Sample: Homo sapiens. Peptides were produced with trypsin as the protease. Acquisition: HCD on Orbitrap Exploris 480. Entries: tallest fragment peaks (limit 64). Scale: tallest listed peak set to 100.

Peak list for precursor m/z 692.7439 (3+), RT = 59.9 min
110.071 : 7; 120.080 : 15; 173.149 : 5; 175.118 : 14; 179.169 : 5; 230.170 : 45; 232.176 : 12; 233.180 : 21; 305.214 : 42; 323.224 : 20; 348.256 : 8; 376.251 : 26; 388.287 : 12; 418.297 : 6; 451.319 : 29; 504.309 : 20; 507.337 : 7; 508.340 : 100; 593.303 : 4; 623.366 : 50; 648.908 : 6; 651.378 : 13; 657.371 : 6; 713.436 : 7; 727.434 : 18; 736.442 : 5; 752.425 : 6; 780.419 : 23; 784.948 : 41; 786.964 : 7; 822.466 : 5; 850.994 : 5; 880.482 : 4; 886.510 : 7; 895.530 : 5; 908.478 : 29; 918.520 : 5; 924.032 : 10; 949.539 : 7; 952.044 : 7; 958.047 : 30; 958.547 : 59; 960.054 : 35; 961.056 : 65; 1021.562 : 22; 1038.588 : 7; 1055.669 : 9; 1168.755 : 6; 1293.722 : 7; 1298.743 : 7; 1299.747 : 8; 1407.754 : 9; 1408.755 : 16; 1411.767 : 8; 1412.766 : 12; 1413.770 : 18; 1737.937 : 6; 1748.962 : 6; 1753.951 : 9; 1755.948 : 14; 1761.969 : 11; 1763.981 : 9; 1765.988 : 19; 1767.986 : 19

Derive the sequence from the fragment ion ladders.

The precursor's neutral mass is 2075.210 Da, given m/z 692.7439 and charge 3+.

y series (read from the C-terminus; start 19.018, water plus a proton):
y1 451.319: +432.301 = K(+304.21)
y2 508.340: +57.021 = G
y3 623.366: +115.026 = D
y4 1055.669: +432.303 = K(+304.21)
y5 1168.755: +113.086 = L/I
From: last y ion; to: whole peptide (MH+); difference: 907.46 = a stretch that the mass alone does not identify

b series | from N-terminus | start H+ (1.007):
b1 376.251: +375.244 = A with the terminal +304.21
b2 504.309: +128.058 = Q
b3 651.378: +147.069 = F
b4 780.419: +129.041 = E
b5 908.478: +128.059 = Q
b6 1021.562: +113.084 = L/I

Peptide match [+304.2071]-AQFEQLK[+304.2071]DGK[+304.2071]; calc. mass 2075.220 Da. Caveat: nothing in these steps tells L from I.

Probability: 99%
Annotation: 120.080 is imm F, 305.214 is tag ion, 348.256 is a1, 376.251 is b1, 451.319 is y1, 504.309 is b2, 508.340 is y2, 623.366 is y3, 648.908 is y6++, 651.378 is b3, 713.436 is y7++, 727.434 is b7++, 752.425 is a4, 780.419 is b4, 784.948 is b8++, 786.964 is y8++, 850.994 is y9++, 880.482 is a5, 908.478 is b5, 1021.562 is b6, 1055.669 is y4, 1168.755 is y5